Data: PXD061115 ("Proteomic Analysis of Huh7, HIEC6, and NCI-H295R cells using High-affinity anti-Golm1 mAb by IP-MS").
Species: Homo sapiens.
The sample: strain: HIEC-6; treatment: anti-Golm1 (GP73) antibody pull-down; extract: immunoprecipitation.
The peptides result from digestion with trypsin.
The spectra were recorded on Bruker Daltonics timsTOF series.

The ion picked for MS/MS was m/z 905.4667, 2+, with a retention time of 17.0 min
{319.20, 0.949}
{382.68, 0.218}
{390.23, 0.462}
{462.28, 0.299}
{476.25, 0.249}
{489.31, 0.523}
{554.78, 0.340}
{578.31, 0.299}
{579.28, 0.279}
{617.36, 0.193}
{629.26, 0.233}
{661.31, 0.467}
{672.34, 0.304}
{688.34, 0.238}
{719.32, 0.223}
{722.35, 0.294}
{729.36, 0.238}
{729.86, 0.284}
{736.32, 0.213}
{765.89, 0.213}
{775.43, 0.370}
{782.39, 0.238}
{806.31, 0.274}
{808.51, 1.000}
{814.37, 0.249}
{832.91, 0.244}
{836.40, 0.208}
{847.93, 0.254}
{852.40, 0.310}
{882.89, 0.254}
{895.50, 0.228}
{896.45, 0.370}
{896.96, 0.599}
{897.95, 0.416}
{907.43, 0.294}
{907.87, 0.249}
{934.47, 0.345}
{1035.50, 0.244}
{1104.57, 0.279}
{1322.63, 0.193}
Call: unidentified